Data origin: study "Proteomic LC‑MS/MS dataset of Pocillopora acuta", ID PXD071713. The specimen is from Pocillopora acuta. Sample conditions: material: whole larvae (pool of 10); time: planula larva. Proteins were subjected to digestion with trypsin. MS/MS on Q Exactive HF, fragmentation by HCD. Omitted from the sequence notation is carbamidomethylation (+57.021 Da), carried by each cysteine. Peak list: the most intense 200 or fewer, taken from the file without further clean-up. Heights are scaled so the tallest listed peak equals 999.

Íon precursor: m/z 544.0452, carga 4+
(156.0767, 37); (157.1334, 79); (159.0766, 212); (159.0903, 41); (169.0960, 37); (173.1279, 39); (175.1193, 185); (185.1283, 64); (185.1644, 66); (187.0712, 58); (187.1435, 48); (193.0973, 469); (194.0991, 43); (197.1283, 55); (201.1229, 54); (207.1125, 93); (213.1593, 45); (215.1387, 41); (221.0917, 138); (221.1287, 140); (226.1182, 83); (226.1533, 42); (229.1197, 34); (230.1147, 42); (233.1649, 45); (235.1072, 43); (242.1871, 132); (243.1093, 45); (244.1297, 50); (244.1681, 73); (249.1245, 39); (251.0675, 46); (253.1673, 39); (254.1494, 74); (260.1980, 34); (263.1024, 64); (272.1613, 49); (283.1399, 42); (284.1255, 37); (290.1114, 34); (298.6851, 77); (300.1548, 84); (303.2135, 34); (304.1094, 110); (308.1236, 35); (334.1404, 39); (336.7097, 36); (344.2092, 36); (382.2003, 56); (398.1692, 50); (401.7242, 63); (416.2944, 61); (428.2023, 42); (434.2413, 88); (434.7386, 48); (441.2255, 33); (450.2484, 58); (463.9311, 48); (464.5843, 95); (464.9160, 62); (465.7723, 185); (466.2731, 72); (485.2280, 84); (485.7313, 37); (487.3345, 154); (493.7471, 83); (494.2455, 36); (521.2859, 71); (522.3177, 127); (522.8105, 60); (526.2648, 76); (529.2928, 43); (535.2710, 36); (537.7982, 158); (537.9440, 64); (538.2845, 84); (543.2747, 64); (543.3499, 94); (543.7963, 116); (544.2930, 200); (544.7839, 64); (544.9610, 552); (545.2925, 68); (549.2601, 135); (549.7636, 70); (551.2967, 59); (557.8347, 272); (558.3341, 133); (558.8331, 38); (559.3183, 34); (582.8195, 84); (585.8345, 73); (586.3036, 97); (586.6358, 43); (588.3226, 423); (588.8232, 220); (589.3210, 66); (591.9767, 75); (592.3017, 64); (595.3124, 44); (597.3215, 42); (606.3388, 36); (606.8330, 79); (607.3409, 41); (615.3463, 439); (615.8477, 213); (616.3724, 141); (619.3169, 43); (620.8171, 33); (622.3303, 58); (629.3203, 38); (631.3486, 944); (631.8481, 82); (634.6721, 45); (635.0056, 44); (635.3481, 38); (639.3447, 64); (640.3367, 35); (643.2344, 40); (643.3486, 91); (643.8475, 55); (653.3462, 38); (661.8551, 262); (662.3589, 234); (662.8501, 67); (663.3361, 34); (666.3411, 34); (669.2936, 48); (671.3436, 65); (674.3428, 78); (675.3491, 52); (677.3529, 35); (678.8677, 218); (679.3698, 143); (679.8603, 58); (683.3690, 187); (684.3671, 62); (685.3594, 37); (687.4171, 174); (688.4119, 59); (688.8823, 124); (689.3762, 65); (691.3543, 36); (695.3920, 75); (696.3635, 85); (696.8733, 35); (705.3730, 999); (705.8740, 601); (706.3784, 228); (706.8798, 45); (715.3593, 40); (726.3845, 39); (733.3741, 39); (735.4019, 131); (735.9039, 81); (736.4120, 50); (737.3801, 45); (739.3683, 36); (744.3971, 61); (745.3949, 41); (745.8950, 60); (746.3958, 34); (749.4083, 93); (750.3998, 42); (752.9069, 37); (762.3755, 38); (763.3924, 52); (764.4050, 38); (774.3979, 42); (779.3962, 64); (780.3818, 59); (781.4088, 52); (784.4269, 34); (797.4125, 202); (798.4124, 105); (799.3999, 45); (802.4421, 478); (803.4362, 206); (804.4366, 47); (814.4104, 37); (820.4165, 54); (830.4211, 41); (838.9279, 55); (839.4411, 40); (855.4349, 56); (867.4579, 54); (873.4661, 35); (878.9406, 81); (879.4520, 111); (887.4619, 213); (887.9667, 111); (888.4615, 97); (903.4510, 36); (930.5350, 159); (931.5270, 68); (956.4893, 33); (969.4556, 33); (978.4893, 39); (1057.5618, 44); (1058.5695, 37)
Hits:
* GTLKPADNFDALKDAEALRK	99%
Formula: C95H157N27O31
Calculated monoisotopic mass: 2172.1539 Da
Matched intensity: 29%
Cleavages seen: 16 of 19
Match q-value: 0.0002
Stretches of unproven order: G1-T2, A6-D7, R19-K20
Assigned peaks:
m/z 303.2135: y2
m/z 416.2944: y3
m/z 487.3345: y4
m/z 244.1681: y4^2+
m/z 616.3724: y5
m/z 687.4171: y6
m/z 344.2092: y6^2+
m/z 802.4421: y7
m/z 401.7242: y7^2+
m/z 930.5350: y8
m/z 465.7723: y8^2+
m/z 522.3177: y9^2+
m/z 557.8347: y10^2+
m/z 615.3463: y11^2+
m/z 688.8823: y12^2+
m/z 745.8950: y13^2+
m/z 838.9279: y15^2+
m/z 887.4619: y16^2+
m/z 591.9767: y16^3+
m/z 634.6721: y17^3+
m/z 159.0766: b2
m/z 272.1613: b3
m/z 683.3690: b7
m/z 797.4125: b8
m/z 622.3303: b12^2+
m/z 779.3962: b15^2+
m/z 879.4520: b17^2+
m/z 784.4269: y7-H2O
m/z 606.3388: y11-H2O^2+
m/z 606.8330: y11-NH3^2+
m/z 737.3801: y13-NH3^2+
m/z 830.4211: y15-NH3^2+
m/z 878.9406: y16-NH3^2+
m/z 254.1494: b3-H2O
m/z 666.3411: b7-NH3
m/z 780.3818: b8-NH3
m/z 677.3529: b13-H2O^2+
m/z 284.1255: int PAD
m/z 300.1548: int DAL
m/z 334.1404: int FDA
m/z 398.1692: int PADN
m/z 466.2731: y8^2+ iso1
m/z 558.3341: y10^2+ iso1
m/z 558.8331: y10^2+ iso2
m/z 615.8477: y11^2+ iso1
m/z 635.0056: y17^3+ iso1
m/z 684.3671: b7 iso1
m/z 746.3958: y13^2+ iso1
m/z 798.4124: b8 iso1
m/z 887.9667: y16^2+ iso1
m/z 888.4615: y16^2+ iso2